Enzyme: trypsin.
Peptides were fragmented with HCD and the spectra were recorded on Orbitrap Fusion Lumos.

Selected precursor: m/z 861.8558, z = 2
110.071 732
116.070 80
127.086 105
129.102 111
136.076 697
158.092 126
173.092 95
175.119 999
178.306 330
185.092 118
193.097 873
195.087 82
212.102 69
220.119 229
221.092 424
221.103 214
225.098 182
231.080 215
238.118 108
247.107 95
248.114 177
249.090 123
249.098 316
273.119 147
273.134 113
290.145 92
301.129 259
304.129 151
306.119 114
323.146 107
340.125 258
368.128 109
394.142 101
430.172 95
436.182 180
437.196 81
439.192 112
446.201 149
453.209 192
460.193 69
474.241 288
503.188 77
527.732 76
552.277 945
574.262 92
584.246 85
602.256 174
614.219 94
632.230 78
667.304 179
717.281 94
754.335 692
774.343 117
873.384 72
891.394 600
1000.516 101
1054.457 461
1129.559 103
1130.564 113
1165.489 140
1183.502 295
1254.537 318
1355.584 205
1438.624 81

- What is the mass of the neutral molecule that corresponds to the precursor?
  Evaluating 2 × (m/z − 1.00728) gives 1721.697 Da.

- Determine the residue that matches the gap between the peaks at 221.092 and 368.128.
  The step is 147.036; methionine (M) with oxidation has residue mass 147.035 and matches it.

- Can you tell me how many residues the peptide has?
  Number of residues: 14.

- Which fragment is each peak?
  110.071,immonium H
136.076,immonium Y
158.092,y1-NH3+
173.092,internal TA
175.119,y1+
193.097,a2+
221.092,b2+
225.098,internal HS
231.080,internal M(+15.99)T-H2O
249.090,internal M(+15.99)T
273.119,y2-NH3+
273.134,internal YH-CO
290.145,y2+
301.129,internal YH
304.129,b3-CH4SO+
340.125,internal HSD
368.128,b3+
430.172,internal EYH
436.182,y3-NH3+
437.196,y7-H2O++
439.192,internal HSDV
446.201,y7++
453.209,y3+
503.188,internal YHSD
527.732,y8++
552.277,y4+
667.304,y5+
717.281,b12++
754.335,y6+
873.384,y7-H2O+
891.394,y7+
1054.457,y8+
1165.489,y9-H2O+
1183.502,y9+
1254.537,y10+
1355.584,y11+
1438.624,y12-CH4SO+

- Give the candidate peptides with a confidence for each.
  - GYM(+15.99)TAEYHSDVYDR - 99%

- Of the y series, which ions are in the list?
  y1, y2, y3, y4, y5, y6, y7, y8, y9, y10 and y11.